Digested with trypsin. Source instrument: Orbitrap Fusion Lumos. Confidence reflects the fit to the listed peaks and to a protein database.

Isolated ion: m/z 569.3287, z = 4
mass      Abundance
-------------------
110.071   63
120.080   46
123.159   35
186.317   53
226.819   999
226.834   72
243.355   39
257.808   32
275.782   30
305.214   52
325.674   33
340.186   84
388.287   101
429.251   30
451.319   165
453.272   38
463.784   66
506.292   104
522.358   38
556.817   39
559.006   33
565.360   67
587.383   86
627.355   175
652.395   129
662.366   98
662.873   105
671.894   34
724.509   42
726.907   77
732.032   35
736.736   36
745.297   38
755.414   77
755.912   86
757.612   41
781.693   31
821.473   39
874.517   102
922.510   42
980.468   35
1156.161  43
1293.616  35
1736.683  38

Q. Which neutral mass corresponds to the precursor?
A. A neutral mass of 2273.286 Da follows from (m/z − 1.00728) × 4.

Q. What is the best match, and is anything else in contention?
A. [TMTpro]-ELDVLHELAQGLSNK[TMTpro], 99%

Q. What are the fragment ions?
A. y1 451.319; y2 565.360; y3 652.395; b3 662.366; b5 874.517; b6++ 506.292; b8++ 627.355; b9++ 662.873; b10++ 726.907; b11++ 755.414; H immonium 110.071; cleaved tag 305.214; b11++ M+1 755.912

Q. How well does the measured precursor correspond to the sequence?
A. By calculation the m/z is 569.3292, which means an error of -0.9 ppm.

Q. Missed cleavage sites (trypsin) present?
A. No missed sites.